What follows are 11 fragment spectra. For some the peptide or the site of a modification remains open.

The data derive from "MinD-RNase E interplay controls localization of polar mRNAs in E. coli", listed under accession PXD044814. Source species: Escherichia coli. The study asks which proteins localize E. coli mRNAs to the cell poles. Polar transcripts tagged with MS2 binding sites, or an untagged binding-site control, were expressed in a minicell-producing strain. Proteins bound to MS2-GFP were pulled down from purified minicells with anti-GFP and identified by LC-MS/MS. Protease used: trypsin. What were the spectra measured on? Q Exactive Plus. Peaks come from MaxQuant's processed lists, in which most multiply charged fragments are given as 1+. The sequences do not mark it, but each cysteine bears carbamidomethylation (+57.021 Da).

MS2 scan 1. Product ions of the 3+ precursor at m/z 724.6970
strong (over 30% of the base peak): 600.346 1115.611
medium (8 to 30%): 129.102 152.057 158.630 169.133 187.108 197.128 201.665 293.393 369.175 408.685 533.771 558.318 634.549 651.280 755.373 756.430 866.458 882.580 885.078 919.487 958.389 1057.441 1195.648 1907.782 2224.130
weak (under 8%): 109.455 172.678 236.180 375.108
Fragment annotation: 600.346 -> y5, 756.430 -> y7, 919.487 -> y8, 1115.611 -> y10, 558.318 -> y10++, 958.389 -> b9, 1057.441 -> b10, 169.133 -> internal-VP-CO, 197.128 -> internal-VP, 369.175 -> internal-PGVD
First choice: M(ox)AQENPGVDVPVYGVPINTR - highly likely

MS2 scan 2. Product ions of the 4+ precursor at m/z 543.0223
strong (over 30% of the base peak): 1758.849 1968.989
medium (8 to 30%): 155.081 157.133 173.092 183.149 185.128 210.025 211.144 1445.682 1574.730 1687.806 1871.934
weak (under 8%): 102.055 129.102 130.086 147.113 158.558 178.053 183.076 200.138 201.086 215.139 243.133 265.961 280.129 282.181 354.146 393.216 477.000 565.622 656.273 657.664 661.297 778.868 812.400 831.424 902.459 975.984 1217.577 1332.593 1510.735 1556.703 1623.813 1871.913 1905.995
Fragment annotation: 147.113 -> y1, 1217.577 -> y10, 1332.593 -> y11, 1445.682 -> y12, 1574.730 -> y13, 1687.806 -> y14, 1758.849 -> y15, 1871.934 -> y16, 1968.989 -> y17, 201.086 -> b2, 129.102 -> y1-H2O, 130.086 -> y1-NH3, 200.138 -> y2-H2O, 1510.735 -> y13-CH4SO, 778.868 -> y13-H2O++, 1623.813 -> y14-CH4SO, 975.984 -> y17-H2O++, 183.076 -> b2-H2O, 280.129 -> b3-H2O, 393.216 -> b4-H2O, 102.055 -> a1, 173.092 -> a2, 157.133 -> internal-LA-CO, 183.149 -> internal-PL-CO, 185.128 -> internal-LA, 211.144 -> internal-PL, 215.139 -> internal-IE-CO, 243.133 -> internal-IE, 282.181 -> internal-APL
First choice: EAPLAIELDHDKVM(ox)NMQAK - about even or EAPLAIELDHDKVMNM(ox)QAK - less likely
These differ only in where the modification sits.

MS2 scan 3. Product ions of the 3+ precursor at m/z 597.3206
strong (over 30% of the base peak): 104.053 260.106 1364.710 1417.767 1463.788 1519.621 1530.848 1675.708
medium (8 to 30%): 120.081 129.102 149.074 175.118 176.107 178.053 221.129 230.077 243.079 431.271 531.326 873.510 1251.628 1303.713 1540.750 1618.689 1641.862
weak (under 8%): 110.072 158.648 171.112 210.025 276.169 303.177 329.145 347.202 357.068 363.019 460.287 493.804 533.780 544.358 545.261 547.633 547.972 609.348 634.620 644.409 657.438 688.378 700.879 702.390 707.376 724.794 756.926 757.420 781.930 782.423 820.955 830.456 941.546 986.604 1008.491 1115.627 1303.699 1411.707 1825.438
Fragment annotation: 175.118 -> y1, 303.177 -> y2, 431.271 -> y3, 544.358 -> y4, 657.438 -> y5, 873.510 -> y7, 986.604 -> y8, 493.804 -> y8++, 1115.627 -> y9, 1303.713 -> y11, 1417.767 -> y12, 1530.848 -> y13, 260.106 -> b2, 700.879 -> y12-NH3++, 756.926 -> y13-H2O++, 757.420 -> y13-NH3++, 1641.862 -> y14-NH3, 820.955 -> y14-H2O++, 243.079 -> b2-NH3, 104.053 -> Imm-M
First choice: MQLNSTEISELIKQR - almost certain

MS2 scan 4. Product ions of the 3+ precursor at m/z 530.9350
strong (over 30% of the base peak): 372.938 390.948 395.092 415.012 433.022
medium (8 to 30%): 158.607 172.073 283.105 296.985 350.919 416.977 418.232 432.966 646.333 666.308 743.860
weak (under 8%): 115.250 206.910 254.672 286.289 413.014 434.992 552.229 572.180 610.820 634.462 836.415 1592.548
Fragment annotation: 418.232 -> y4, 666.308 -> y6, 836.415 -> y8, 610.820 -> y12++, 646.333 -> y13++, 172.073 -> b2, 283.105 -> b3-NH3
First choice: NGQAANKAAVTM(ox)PSSK - highly likely

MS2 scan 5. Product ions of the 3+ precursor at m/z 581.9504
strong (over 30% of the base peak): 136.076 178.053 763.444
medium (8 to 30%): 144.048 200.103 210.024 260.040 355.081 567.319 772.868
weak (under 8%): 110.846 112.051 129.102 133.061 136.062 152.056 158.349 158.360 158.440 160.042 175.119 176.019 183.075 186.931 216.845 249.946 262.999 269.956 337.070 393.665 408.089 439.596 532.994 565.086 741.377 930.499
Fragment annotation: 567.319 -> y4, 763.444 -> y6, 772.868 -> y13++, 200.103 -> b2, 129.102 -> y1-H2O, 183.075 -> b2-NH3, 136.076 -> Imm-Y
First choice: AQM(ox)DGLEGYPVYTRK - about even

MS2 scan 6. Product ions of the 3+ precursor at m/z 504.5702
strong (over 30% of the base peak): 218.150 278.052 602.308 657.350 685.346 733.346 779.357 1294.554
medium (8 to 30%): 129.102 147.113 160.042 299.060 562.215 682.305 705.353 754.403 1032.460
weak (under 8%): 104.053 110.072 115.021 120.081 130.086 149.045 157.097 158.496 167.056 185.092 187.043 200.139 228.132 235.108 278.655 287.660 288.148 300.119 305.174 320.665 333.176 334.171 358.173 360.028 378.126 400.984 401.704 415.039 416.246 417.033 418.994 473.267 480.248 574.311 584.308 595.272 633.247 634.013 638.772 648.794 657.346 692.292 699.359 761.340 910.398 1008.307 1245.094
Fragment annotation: 147.113 -> y1, 218.150 -> y2, 333.176 -> y3, 480.248 -> y4, 595.272 -> y5, 682.305 -> y6, 779.357 -> y7, 910.398 -> y8, 288.148 -> b2, 416.246 -> b3, 473.267 -> b4, 602.308 -> b5, 733.346 -> b6, 1032.460 -> b9, 1294.554 -> b11, 129.102 -> y1-H2O, 130.086 -> y1-NH3, 200.139 -> y2-H2O, 761.340 -> y7-H2O, 228.132 -> b4-H2O++, 358.173 -> b6-H2O++, 638.772 -> b11-H2O++, 574.311 -> a5, 705.353 -> a6, 157.097 -> internal-PS-CO, 185.092 -> internal-PS, 300.119 -> internal-PSD, 378.126 -> internal-DFD, 562.215 -> internal-PSDFD, 633.247 -> internal-PSDFDA, 104.053 -> Imm-M, 120.081 -> Imm-F
First choice: RMKGEMPSDFDAK - almost certain

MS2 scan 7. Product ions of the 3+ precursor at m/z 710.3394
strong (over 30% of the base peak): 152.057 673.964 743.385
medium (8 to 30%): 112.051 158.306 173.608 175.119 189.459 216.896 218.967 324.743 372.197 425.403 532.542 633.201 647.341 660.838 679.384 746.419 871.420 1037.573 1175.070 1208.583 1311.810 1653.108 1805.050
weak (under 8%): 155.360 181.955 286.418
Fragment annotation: 175.119 -> y1, 743.385 -> y6, 372.197 -> y6++, 871.420 -> b8, 679.384 -> y6-CH4SO
First choice: NRLAESEASNDQAPVQM(ox)PR - about even

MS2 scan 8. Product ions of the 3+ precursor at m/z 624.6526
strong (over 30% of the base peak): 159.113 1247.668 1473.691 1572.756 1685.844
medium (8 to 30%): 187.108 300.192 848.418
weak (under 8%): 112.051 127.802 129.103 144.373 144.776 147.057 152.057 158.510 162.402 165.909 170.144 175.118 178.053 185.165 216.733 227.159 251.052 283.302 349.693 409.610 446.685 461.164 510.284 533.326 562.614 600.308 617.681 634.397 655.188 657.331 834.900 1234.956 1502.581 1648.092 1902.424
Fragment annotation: 175.118 -> y1, 600.308 -> y9++, 657.331 -> y10++, 1473.691 -> y11, 1572.756 -> y12, 1685.844 -> y13, 187.108 -> b2, 300.192 -> b3, 159.113 -> a2
First choice: SVIVCNGYKDREYIR - highly likely

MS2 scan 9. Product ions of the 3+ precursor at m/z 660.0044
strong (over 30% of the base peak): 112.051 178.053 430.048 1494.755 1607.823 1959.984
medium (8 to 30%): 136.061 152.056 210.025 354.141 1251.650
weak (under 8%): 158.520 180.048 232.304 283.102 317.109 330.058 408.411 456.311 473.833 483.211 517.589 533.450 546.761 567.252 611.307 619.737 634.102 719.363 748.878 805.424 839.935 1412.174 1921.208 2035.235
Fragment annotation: 1251.650 -> y13, 719.363 -> y14++, 1494.755 -> y15, 1607.823 -> y16, 839.935 -> y17++, 283.102 -> b3-NH3, 354.141 -> b4-NH3
First choice: QGNALGWATAGGSGFRGSRK - highly likely

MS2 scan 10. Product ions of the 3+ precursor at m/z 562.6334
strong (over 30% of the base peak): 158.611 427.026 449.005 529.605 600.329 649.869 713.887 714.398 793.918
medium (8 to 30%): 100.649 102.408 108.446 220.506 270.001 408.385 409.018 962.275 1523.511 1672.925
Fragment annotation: 600.329 -> y11++, 649.869 -> y12++, 713.887 -> y13++, 793.918 -> y14++
First choice: VCQVTGKRPVTGNNR - highly likely

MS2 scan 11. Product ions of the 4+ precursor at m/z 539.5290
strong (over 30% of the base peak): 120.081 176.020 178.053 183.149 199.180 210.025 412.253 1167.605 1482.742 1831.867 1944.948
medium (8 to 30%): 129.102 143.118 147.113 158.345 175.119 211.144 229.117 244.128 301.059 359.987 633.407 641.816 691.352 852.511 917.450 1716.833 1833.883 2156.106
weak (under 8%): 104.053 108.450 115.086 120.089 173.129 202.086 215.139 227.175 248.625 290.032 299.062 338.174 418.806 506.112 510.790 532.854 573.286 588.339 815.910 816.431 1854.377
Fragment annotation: 175.119 -> y1, 1167.605 -> y10, 641.816 -> y11++, 691.352 -> y12++, 1482.742 -> y13, 1716.833 -> y15, 1831.867 -> y16, 1944.948 -> y17, 211.144 -> b2, 183.149 -> a2, 199.180 -> internal-LL-CO, 227.175 -> internal-LL, 229.117 -> internal-LD, 104.053 -> Imm-M, 120.081 -> Imm-F
First choice: PLLDSFTVDHTRMEAPAVR - highly likely